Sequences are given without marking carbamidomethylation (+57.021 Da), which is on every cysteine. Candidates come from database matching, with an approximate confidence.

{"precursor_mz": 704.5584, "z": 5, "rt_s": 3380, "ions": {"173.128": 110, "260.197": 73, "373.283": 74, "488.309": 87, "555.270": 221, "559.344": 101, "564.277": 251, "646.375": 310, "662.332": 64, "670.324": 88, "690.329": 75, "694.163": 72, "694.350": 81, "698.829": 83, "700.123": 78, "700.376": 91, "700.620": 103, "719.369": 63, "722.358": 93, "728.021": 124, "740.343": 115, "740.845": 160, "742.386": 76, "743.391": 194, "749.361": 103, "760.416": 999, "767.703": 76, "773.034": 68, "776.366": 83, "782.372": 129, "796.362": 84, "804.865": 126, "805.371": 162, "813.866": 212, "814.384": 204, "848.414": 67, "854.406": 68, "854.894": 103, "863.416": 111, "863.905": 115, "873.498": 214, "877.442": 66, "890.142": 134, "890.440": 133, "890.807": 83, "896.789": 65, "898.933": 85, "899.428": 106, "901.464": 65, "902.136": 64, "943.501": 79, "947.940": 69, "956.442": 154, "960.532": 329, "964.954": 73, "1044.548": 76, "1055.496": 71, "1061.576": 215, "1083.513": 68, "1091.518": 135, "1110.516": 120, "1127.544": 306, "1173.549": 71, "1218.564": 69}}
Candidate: QKQREEQAEPDGTEVADKAAYLTSLNSADLLK, probability 99%
Chemical formula: C149H244N42O56
Calculated mass: 3517.7536 Da
Precursor error: +0.6 ppm
Share of listed intensity explained: 69%
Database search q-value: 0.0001
Protein's organism: Mus musculus
Observed mass: 3517.756 Da
Fragment ions:
ion	m/z
y2	260.197
y3	373.283
y4	488.309
y5	559.344
y6	646.375
y7	760.416
y8	873.498
y9	960.532
y10	1061.576
b9	1127.544
b9^2	564.277
b11^2	670.324
b12^2	698.829
b13^2	749.361
b14^2	813.866
b15^2	863.416
b16^2	898.933
b17^2	956.442
b20^2	1091.518
b20^3	728.021
b21^3	782.372
y7-NH3	743.391
y9-NH3	943.501
y10-NH3	1044.548
b9-NH3	1110.516
b9-H2O^2	555.270
b13-H2O^2	740.343
b13-NH3^2	740.845
b14-H2O^2	804.865
b14-NH3^2	805.371
b15-H2O^2	854.406
b15-NH3^2	854.894
b17-NH3^2	947.940
b16^2 iso1	899.428

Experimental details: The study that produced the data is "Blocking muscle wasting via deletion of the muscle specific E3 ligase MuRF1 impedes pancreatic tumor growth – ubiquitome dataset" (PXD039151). Sample: Mus musculus. Conditions of this sample: material: tibialis anterior muscle (pooled); extract: diGly (K-ε-GG) ubiquitin remnant peptide enrichment. Digestion enzyme: trypsin. The spectra come from Orbitrap Fusion Lumos, and fragmentation was by HCD.